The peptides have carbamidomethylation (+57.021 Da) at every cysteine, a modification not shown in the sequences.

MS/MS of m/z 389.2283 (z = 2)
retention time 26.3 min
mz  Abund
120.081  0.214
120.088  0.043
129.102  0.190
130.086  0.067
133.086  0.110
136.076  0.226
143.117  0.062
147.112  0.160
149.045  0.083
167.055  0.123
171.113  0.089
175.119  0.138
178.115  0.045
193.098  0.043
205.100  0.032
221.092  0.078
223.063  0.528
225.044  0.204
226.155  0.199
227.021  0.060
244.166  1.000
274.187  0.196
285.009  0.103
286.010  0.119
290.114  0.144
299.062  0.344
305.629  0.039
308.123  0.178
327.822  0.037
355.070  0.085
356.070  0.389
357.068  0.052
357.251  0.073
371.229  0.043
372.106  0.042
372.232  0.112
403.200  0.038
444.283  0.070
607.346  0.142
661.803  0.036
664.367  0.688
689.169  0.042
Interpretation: IGYSLPK [firm]
Mods: none | Calculated monoisotopic mass: 776.4432 Da | Matched intensity: 50% | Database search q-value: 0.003 | Stretches of unproven order: none
Explained peaks: 129.10 (y1-H2O) | 130.09 (y1-NH3) | 136.08 (immonium Y) | 143.12 (a2) | 147.11 (y1) | 171.11 (b2) | 226.16 (y2-H2O) | 244.17 (y2) | 290.11 (internal GYS-H2O) | 308.12 (internal GYS) | 357.25 (y3) | 403.20 (b4-H2O) | 444.28 (y4) | 607.35 (y5) | 664.37 (y6)

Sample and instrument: The sample was digested using trypsin. Measured on Q Exactive HF (HCD).